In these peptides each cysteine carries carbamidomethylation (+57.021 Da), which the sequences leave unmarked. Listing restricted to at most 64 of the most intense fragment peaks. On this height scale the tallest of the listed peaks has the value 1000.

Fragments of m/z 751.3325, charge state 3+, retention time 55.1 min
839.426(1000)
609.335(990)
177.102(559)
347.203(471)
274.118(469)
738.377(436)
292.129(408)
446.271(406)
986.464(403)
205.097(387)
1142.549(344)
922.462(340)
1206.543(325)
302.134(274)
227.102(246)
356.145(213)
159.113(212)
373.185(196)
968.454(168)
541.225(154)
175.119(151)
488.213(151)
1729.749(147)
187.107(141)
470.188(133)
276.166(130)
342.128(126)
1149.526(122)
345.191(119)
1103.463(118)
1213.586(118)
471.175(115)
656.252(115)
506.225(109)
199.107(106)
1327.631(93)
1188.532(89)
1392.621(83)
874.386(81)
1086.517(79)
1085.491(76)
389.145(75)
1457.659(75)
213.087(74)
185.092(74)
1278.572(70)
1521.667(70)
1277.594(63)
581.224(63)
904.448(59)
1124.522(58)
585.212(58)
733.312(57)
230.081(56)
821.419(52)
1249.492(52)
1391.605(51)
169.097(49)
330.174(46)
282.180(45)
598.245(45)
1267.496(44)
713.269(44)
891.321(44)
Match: GFSVDPEENAGYM(ox)TEYVATR
Reliability: firm, 99%
Error: +0.8 ppm | Matched intensity: 87% | Neutral mass: 2250.976 Da | Order taken from the database: G1-F2, V4-D5, P6-A10
Peak identities: int(SV-CO) at 159.113 | int(SV-H2O) at 169.097 | y(1) at 175.119 | a(2) at 177.102 | int(DP-CO) at 185.092 | int(SV) at 187.107 | int(PE-CO) at 199.107 | b(2) at 205.097 | int(DP) at 213.087 | int(PE) at 227.102 | b(3)-H2O at 274.118 | y(2) at 276.166 | b(3) at 292.129 | int(SVD) at 302.134 | y(3)-NH3 at 330.174 | int(DPE) at 342.128 | y(3) at 347.203 | int(PEE) at 356.145 | b(4)-H2O at 373.185 | y(4) at 446.271 | int(PEEN) at 470.188 | int(DPEE) at 471.175 | b(5)-H2O at 488.213 | b(5) at 506.225 | int(PEENA) at 541.225 | int(PEENAG) at 598.245 | y(5) at 609.335 | y(6) at 738.377 | y(7)-H2O at 821.419 | y(7) at 839.426 | y(8)-CH4SO at 922.462 | y(8)-H2O at 968.454 | y(8) at 986.464 | b(11) at 1103.463 | y(10)-CH4SO at 1142.549 | y(9) at 1149.526 | y(10)-H2O at 1188.532 | y(10) at 1206.543 | y(11)-CH4SO at 1213.586 | b(12)-NH3 at 1249.492 | y(12)-CH4SO at 1327.631 | y(15)-NH3 at 1729.749

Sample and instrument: Sampled organism(s): Sordaria macrospora. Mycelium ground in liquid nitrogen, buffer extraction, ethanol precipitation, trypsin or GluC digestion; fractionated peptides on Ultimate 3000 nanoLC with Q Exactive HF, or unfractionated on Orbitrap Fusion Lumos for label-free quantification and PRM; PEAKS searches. Digestion enzyme: trypsin.